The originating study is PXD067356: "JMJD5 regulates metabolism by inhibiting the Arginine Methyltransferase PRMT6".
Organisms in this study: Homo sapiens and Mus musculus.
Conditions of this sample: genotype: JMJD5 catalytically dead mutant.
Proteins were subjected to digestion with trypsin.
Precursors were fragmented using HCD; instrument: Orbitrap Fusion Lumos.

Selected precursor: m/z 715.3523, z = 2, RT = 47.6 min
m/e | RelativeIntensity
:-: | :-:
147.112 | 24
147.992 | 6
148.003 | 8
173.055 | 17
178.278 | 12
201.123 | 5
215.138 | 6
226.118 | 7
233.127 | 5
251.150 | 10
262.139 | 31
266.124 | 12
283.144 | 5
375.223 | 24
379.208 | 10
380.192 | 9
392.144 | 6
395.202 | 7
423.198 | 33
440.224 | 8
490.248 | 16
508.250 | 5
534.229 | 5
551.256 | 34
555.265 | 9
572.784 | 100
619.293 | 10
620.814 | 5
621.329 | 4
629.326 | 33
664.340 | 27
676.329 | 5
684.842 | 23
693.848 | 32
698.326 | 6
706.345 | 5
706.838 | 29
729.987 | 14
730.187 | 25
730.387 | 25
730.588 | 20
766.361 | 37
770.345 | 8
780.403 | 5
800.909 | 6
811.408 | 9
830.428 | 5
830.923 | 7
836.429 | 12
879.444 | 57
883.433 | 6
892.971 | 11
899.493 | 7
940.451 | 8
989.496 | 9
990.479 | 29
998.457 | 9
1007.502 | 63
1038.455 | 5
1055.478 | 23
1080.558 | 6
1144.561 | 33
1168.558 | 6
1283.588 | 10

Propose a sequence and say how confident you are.
[Carbamyl]-EIHQIFEDLDK
Match confidence: high

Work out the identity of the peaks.
572.78 = y9++, 1007.50 = y8, 879.44 = y7, 766.36 = y6, 551.26 = b4, 629.33 = y10++, 1144.56 = y9, 423.20 = b3, 262.14 = y2, 706.84 = precursor-NH3++, 990.48 = y8-NH3, 664.34 = b5, 147.11 = y1, 375.22 = y3, 1055.48 = b8, 173.06 = b1, 490.25 = y4, 266.12 = internal HQ, 379.21 = internal IHQ, 251.15 = internal IH, 1283.59 = b10, 619.29 = y5, 989.50 = y8-H2O, 811.41 = b6, 940.45 = b7, 440.22 = y7++, 395.20 = a3, 392.14 = internal FED, 1168.56 = b9, 1038.46 = b8-NH3, 706.35 = precursor-H2O++, 534.23 = b4-NH3, 620.81 = y10-NH3++